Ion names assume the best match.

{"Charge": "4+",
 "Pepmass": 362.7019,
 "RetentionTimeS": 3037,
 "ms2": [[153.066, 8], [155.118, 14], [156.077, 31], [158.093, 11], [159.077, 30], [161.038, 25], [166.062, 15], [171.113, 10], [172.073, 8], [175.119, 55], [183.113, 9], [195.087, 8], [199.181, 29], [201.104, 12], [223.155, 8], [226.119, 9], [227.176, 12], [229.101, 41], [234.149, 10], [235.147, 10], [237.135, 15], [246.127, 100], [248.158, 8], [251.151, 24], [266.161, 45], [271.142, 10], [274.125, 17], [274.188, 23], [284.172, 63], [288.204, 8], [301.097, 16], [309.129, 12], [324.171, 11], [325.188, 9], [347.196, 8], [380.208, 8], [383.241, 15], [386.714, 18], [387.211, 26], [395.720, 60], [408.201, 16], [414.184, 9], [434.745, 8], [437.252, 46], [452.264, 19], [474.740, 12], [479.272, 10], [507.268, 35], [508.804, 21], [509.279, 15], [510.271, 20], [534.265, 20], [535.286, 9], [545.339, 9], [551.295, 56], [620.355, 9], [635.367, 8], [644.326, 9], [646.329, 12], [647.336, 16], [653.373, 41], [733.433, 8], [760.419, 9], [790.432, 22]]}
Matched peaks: {"284.172": "y2", "383.241": "y3", "653.373": "y6", "790.432": "y7", "395.720": "y7 2+", "452.264": "y8 2+", "508.804": "y9 2+", "159.077": "b2", "266.161": "y2-H2O", "387.211": "y7-NH3 2+", "301.097": "b3-H2O", "414.184": "b4-H2O", "474.740": "b9-H2O 2+", "271.142": "int GNV", "309.129": "int HGN", "408.201": "int HGNV"}
Suggested sequence: GTC[Carbamidomethyl]ILLHGNVVHK
How sure: confident
Modified residues: carbamidomethylation on C3
Formula: C63H106N20O17S
Mass error: +1.3 ppm
Explained intensity: 32%
Bonds covered: 7 of 12
Order taken from the database: G1-T2, C3-I4, G8-V10, H12-K13

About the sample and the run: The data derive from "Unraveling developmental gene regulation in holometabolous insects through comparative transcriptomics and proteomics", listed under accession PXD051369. Sample from Bombyx mori. Sample conditions: material: whole animal; time: egg, freshly laid (white); stage: egg. Digested with trypsin. The instrument was Orbitrap Exploris 480, and the fragmentation method was HCD.